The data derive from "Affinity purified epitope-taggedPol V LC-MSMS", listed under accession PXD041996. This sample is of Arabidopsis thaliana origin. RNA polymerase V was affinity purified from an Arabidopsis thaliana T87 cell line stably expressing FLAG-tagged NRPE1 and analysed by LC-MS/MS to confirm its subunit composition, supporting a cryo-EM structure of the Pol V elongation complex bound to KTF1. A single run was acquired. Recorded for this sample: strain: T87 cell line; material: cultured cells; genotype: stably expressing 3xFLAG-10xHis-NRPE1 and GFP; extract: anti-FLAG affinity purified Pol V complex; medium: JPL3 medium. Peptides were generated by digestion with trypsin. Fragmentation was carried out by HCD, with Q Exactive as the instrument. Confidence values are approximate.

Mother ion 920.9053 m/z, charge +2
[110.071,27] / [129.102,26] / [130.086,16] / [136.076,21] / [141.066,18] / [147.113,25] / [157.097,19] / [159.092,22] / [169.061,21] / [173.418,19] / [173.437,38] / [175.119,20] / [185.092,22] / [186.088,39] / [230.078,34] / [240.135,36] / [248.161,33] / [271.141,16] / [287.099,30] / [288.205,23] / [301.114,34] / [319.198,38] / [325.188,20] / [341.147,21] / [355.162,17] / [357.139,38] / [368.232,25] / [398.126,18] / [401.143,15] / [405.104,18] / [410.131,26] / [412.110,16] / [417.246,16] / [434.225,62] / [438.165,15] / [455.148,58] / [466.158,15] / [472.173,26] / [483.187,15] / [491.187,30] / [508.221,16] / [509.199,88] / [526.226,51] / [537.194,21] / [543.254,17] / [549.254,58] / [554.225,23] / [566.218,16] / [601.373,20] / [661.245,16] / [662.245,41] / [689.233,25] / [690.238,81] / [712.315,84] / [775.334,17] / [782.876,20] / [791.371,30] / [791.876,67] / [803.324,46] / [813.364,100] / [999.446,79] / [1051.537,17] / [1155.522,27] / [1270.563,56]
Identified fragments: y7 813.36; y6 712.32; y8 999.45; y4 434.23; y5 549.25; b5-NH3 455.15; y11 1270.56; b2 186.09; y3 319.20; b3 301.11; internal ND 230.08; y2 248.16; internal DNG 287.10; y10 1155.52; y1-H2O 129.10; b5 472.17; y1 147.11; b6-NH3 554.23; imm W 159.09; b2-NH3 169.06; imm Y 136.08; internal GV 157.10; b4-NH3 398.13; y1-NH3 130.09; internal NGV 271.14; internal NDNG 401.14
ID: ANDNGVDGVWTYDDATK
Reliability: 99%
PTMs: none
Elemental formula: C78H113N21O31
Calculated mass: 1839.7911 Da
Precursor mass error: +2.7 ppm
Explained intensity: 48%
Protein: Immunoglobulin G-binding protein G (spg, P06654)
Residues: 330-346
Organism: Streptococcus sp.
Termini: one end was not made by the enzyme